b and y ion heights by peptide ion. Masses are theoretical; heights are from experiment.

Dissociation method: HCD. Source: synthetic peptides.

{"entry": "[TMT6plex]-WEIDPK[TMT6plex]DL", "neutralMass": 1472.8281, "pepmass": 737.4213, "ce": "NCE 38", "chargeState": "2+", "masses": [132.102,416.250,545.292,604.387,614.361,658.376,671.874,701.440,773.403,816.466,929.551,1058.593], "heights": [0.01,0.11,0.22,0.04,0.06,0.10,0.22,1.00,0.74,0.06,0.04,0.05], "annotation": ["y1","b1","b2","y3","b6(2+)","b3","b7(2+)","y4","b4","y5","y6","y7"]}

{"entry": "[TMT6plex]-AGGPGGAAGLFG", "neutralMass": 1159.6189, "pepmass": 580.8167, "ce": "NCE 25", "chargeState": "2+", "masses": [223.108,336.192,393.213,415.250,464.250,569.324,626.346,697.383,768.420,825.442,938.526], "heights": [0.57,0.02,0.02,0.02,0.01,0.01,0.07,0.15,0.15,1.00,0.70], "annotation": ["y2","y3","y4","b3","y5","b5","b6","b7","b8","b9","b10"]}

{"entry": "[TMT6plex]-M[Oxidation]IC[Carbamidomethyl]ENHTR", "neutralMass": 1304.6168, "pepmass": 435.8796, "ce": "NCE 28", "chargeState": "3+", "masses": [175.119,207.116,264.138,276.167,377.206,408.674,413.226,490.290,527.268,650.320,656.311,779.363,816.342,893.406], "heights": [0.33,0.60,0.52,0.75,0.80,0.16,1.00,0.91,0.88,0.27,0.65,0.22,0.26,0.20], "annotation": ["y1","y3(2+)","y4(2+)","y2","b1","y6(2+)","y3","b2","y4","b3","y5","b4","y6","b5"]}

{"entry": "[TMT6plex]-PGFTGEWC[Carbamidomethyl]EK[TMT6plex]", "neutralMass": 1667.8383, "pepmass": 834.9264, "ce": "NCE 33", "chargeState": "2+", "masses": [327.223,376.276,384.244,505.318,531.313,632.361,665.349,689.382,818.425,851.428,980.471,1004.504,1037.492,1138.540,1164.535,1285.608,1293.577,1342.630], "heights": [0.04,1.00,0.48,0.36,0.64,0.36,0.46,0.17,0.65,0.52,0.09,0.16,0.31,0.25,0.08,0.07,0.11,0.07], "annotation": ["b1","y1","b2","y2","b3","b4","y3","b5","b6","y4","y5","b7","y6","y7","b8","y8","b9","y9"]}

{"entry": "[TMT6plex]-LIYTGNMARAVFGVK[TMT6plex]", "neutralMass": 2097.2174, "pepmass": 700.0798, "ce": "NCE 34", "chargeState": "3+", "masses": [343.254,376.276,456.338,475.344,503.324,532.366,604.363,619.402,625.350,660.868,679.434,689.895,710.403,720.449,740.419,777.471,778.502,783.937,812.448,821.950,849.540,861.982,878.492,891.514,1022.554,1093.591], "heights": [1.00,0.58,0.53,0.12,0.04,0.52,0.03,0.22,0.38,0.08,0.70,0.22,0.12,0.11,0.30,0.07,0.19,0.05,0.06,0.56,0.26,0.12,0.59,0.21,0.05,0.05], "annotation": ["b1","y1","b2","y2","y7(2+)","y3","y9(2+)","b3","b9(2+)","b10(2+)","y4","y11(2+)","b11(2+)","b4","y12(2+)","b5","y5","b12(2+)","b13(2+)","y13(2+)","y6","b14(2+)","y14(2+)","b6","b7","b8"]}

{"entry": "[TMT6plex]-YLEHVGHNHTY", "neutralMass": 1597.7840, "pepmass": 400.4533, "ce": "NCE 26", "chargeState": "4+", "masses": [182.081,283.129,322.151,336.148,355.861,364.659,365.165,386.713,393.234,393.875,414.193,420.188,436.247,439.561,464.758,473.244,482.723,506.318,533.288,534.231,547.244,590.309,603.786,635.360,658.839,671.290,728.311,772.419,827.379,871.488,928.509], "heights": [0.48,0.26,0.10,0.03,0.07,0.06,0.02,0.85,1.00,0.04,0.11,0.04,0.13,0.25,0.16,0.33,0.23,0.76,0.19,0.08,0.13,0.66,0.03,0.93,0.09,0.02,0.09,0.20,0.04,0.05,0.06], "annotation": ["y1","y2","y8(3+)","y5(2+)","b7(3+)","y6(2+)","y9(3+)","b4(2+)","b1","b8(3+)","y7(2+)","y3","b5(2+)","b9(3+)","b6(2+)","b10(3+)","y8(2+)","b2","b7(2+)","y4","y9(2+)","b8(2+)","y10(2+)","b3","b9(2+)","y5","y6","b4","y7","b5","b6"]}

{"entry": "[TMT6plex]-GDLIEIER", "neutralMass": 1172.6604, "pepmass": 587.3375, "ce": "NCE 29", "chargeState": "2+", "masses": [175.119,287.192,304.162,402.219,417.246,515.303,546.288,628.387,659.372,757.429,772.456,870.513,887.483,999.556], "heights": [0.83,0.02,0.04,0.52,0.48,0.15,0.03,0.27,0.08,1.00,0.53,0.36,0.04,0.70], "annotation": ["y1","b1","y2","b2","y3","b3","y4","b4","y5","b5","y6","b6","y7","b7"]}

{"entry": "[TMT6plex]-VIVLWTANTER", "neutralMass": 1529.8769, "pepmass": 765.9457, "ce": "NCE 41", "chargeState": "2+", "masses": [175.119,304.162,329.239,405.209,442.323,519.252,541.391,590.289,654.475,691.337,840.555,877.416,941.602,990.500,1089.569,1202.653], "heights": [0.71,0.08,1.00,0.07,0.79,0.06,0.73,0.11,0.54,0.13,0.10,0.17,0.05,0.19,0.18,0.22], "annotation": ["y1","y2","b1","y3","b2","y4","b3","y5","b4","y6","b5","y7","b6","y8","y9","y10"]}

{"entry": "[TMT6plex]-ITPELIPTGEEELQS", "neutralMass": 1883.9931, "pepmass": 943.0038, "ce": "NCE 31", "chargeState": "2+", "masses": [234.108,343.254,347.193,444.302,670.397,783.481,896.565,989.442,1094.666,1151.687,1280.730,1409.773,1538.815], "heights": [0.07,0.04,0.02,0.11,0.10,0.38,1.00,0.10,0.04,0.01,0.02,0.01,0.02], "annotation": ["y2","b1","y3","b2","b4","b5","b6","y9","b8","b9","b10","b11","b12"]}

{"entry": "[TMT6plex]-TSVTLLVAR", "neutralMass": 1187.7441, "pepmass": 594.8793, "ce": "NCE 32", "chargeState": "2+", "masses": [175.119,246.156,331.218,345.224,418.250,458.309,517.318,618.366,672.440,731.450,771.509,844.534,858.541,943.603,1014.640], "heights": [1.00,0.11,0.28,0.06,0.17,0.08,0.18,0.42,0.19,0.92,0.13,0.93,0.49,0.44,0.34], "annotation": ["y1","y2","b1","y3","b2","y4","b3","b4","y6","b5","y7","b6","y8","b7","b8"]}

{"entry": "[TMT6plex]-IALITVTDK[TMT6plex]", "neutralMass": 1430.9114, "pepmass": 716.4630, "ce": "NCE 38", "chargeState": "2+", "masses": [343.254,376.276,414.291,491.303,527.375,592.350,640.460,691.419,741.507,792.466,840.576,905.551,941.623,1018.635,1056.650,1089.672], "heights": [0.61,1.00,0.77,0.15,0.84,0.36,0.49,0.19,0.28,0.53,0.10,0.29,0.05,0.14,0.13,0.32], "annotation": ["b1","y1","b2","y2","b3","y3","b4","y4","b5","y5","b6","y6","b7","y7","b8","y8"]}

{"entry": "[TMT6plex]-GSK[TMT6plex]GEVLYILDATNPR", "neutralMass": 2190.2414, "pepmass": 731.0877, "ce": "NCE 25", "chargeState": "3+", "masses": [272.172,459.276,508.811,558.299,565.353,646.884,673.326,703.426,759.968,786.410,817.482,960.546,1062.558], "heights": [0.08,0.17,0.25,0.58,0.42,0.50,0.17,0.50,0.25,0.25,1.00,0.08,0.17], "annotation": ["y2","b5(2+)","b6(2+)","y5","b7(2+)","b8(2+)","y6","b9(2+)","b10(2+)","y7","b11(2+)","b14(2+)","y9"]}

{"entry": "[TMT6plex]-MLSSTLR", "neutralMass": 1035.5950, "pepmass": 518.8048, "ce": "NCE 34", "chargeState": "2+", "masses": [175.119,288.203,361.211,474.295,561.327,563.315,648.359,676.399,749.406,862.491], "heights": [1.00,0.07,0.31,0.24,0.18,0.24,0.23,0.35,0.80,0.29], "annotation": ["y1","y2","b1","b2","b3","y5","b4","y6","b5","b6"]}

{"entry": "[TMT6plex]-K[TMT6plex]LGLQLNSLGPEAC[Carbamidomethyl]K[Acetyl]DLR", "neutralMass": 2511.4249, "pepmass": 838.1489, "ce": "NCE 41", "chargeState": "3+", "masses": [175.119,288.203,294.218,350.760,379.270,403.230,435.812,499.842,515.753,556.384,573.336,587.428,613.405,656.921,700.512,733.366,741.974,757.534,804.403,870.618,933.446,998.676,1030.499,1087.520,1111.760,1200.604,1225.803,1287.636,1312.835,1401.679,1514.763], "heights": [0.24,0.90,0.08,0.08,0.36,0.06,0.36,1.00,0.02,0.23,0.05,0.20,0.50,0.15,0.06,0.08,0.03,0.11,0.25,0.11,0.09,0.12,0.15,0.31,0.03,0.07,0.04,0.07,0.03,0.04,0.03], "annotation": ["y1","y2","b1(2+)","b2(2+)","b3(2+)","y3","b4(2+)","b5(2+)","y8(2+)","b6(2+)","y4","b1","b7(2+)","b8(2+)","b2","y5","b10(2+)","b3","y6","b4","y7","b5","y8","y9","b6","y10","b7","y11","b8","y12","y13"]}